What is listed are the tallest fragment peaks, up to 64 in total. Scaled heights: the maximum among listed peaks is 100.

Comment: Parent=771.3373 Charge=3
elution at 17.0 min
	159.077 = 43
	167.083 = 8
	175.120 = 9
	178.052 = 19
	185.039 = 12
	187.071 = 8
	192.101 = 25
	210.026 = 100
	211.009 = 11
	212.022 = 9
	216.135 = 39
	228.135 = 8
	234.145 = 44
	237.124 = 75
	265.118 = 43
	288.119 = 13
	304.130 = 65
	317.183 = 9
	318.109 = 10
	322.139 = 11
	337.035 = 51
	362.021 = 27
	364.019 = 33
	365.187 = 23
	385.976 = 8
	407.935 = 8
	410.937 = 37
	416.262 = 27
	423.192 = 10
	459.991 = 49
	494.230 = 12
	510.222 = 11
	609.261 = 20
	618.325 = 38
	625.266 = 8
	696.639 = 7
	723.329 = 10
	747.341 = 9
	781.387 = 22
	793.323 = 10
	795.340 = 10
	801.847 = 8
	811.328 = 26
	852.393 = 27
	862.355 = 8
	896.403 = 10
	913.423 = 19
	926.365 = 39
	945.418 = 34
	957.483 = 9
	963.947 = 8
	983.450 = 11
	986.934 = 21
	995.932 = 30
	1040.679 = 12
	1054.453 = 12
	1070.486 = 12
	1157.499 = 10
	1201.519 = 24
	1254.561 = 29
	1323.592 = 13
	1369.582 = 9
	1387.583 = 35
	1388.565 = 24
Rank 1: GTYTGETSKGEFKDW(ox)DEMSK (toss-up, 55%); or GTYTGETSKGEFKDWDEM(ox)SK (toss-up, 45%)
The fragments leave the site open.
Neutral mass: 2310.990 Da
What each peak is, taking the likeliest candidate: 159.077 [b2], 216.135 [y2-H2O], 234.145 [y2], 288.119 [TGE internal], 304.130 [b3-H2O], 317.183 [TSK internal], 322.139 [b3], 365.187 [y3], 423.192 [b4], 494.230 [y4], 609.261 [b6], 793.323 [y6-H2O], 801.847 [y13++], 811.328 [y6], 852.393 [b15++], 926.365 [y7], 945.418 [y16++], 986.934 [y17-H2O++], 995.932 [y17++], 1054.453 [y8], 1201.519 [y9], 1369.582 [y11-H2O], 1387.583 [y11]

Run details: The digestion used trypsin. Measured on Q Exactive HF (HCD).